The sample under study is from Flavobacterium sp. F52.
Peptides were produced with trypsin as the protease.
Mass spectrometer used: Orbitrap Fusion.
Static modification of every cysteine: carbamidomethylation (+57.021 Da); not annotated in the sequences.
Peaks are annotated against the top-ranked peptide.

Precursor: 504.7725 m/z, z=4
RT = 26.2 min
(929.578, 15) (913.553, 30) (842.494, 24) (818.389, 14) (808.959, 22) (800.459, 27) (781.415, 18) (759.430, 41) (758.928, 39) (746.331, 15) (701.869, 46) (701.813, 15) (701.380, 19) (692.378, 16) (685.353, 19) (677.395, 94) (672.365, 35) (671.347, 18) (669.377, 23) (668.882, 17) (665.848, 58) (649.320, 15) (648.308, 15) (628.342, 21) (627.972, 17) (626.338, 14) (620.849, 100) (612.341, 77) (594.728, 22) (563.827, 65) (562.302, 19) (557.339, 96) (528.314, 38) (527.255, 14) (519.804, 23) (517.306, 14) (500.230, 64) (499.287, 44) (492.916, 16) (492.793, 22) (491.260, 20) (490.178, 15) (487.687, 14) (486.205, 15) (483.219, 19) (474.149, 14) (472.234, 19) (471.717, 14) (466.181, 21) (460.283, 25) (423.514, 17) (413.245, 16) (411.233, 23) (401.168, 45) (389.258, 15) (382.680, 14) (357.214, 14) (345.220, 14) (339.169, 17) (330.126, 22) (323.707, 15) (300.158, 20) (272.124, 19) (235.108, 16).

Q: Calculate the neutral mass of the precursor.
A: In daltons, 2015.061, from (m/z − 1.00728) × 4.

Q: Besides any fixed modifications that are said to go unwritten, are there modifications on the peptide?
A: No, nothing to report.

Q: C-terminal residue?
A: That is lysine (K).

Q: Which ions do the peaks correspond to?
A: 389.258 y3; 460.283 y4; 557.339 y5; 672.365 y6; 800.459 y7; 913.553 y8; 492.793 y9(2+); 528.314 y10(2+); 563.827 y11(2+); 620.849 y12(2+); 677.395 y13(2+); 758.928 y14(2+); 272.124 b3; 401.168 b4; 500.230 b5; 519.804 y10-17(2+); 612.341 y12-17(2+); 668.882 y13-17(2+); 330.126 internal EAE; 357.214 internal LKD; 411.233 internal PANK; 759.430 y14(2+) isotope

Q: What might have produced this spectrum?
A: AEAEVYLNAAALKDPANKK
Est. probability: 0.99
Other possibilities: -